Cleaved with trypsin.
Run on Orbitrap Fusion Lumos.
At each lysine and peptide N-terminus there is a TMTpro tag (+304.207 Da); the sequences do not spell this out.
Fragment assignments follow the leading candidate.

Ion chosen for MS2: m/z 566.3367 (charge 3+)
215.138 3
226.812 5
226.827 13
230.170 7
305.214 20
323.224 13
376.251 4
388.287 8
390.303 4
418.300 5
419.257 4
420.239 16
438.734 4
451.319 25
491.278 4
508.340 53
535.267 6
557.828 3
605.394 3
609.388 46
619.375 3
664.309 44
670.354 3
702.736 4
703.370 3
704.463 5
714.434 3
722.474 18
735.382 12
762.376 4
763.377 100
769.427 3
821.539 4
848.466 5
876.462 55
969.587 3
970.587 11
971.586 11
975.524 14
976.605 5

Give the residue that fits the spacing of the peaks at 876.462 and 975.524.
The residue matching the gap of 99.062 is valine (V), residue mass 99.068.

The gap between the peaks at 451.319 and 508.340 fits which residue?
gap=57.021; residue=glycine (G); residue mass=57.021

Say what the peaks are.
451.319 y1+ +K; 508.340 y2+ +G; 609.388 y3+ +T; 722.474 y4+ +L; 821.539 y5+ +V; 420.239 b1+ +D; 535.267 b2+ +D; 664.309 b3+ +E; 763.377 b4+ +V; 876.462 b5+ +I; 975.524 b6+ +V; 704.463 y4-H2O+; 735.382 a4+; 848.466 a5+; 215.138 LT internal; 305.214 intact tag

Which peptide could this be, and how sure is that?
DDEVIVLTGK (0.99)

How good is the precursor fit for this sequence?
m/z (calc) = 566.3374; error = -1.3 ppm.

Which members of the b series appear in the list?
b1, b2, b3, b4, b5 and b6.

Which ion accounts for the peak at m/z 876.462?
You are looking at b5+ at m/z 876.462, which corresponds to the first 5 residues (DDEVI), charge 1+.

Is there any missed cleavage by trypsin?
None.